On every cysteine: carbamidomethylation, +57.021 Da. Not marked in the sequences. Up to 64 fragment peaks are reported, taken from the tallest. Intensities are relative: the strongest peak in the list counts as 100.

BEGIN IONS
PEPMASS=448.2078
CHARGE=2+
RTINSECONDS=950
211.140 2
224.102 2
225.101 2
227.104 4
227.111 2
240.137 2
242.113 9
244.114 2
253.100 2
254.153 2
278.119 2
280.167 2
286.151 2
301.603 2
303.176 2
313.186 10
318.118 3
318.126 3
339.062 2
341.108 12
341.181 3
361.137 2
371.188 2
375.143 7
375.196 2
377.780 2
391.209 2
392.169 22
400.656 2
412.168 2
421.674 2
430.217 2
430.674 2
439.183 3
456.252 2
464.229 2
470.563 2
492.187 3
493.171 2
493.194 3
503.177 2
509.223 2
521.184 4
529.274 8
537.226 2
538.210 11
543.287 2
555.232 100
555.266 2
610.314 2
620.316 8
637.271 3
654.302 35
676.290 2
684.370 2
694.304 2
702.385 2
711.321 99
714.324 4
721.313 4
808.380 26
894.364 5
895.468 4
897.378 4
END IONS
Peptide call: SPGVYGCR
ID confidence: 99%
Elemental formula: C37H58N12O12S | Precursor error: -0.8 ppm | Bond coverage: 5 of 7 | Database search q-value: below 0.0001 | From protein: Peptide methionine sulfoxide reductase MsrB (msrB, B8GY23) | Position in protein: 55-62 | Residues the ladder does not order: G6-R8
Peak labels:
392.169  y3
555.232  y4
278.119  y4++
654.302  y5
711.321  y6
808.380  y7
242.113  b3
341.181  b4
318.126  y2-NH3
375.143  y3-NH3
537.226  y4-H2O
538.210  y4-NH3
637.271  y5-NH3
694.304  y6-NH3
224.102  b3-H2O
313.186  a4

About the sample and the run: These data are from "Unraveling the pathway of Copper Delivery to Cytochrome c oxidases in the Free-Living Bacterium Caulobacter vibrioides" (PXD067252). The biological source of the sample is Caulobacter vibrioides NA1000. Sample details: strain: NA1000; material: whole cells. Digestion enzyme: trypsin. Instrument = timsTOF Pro.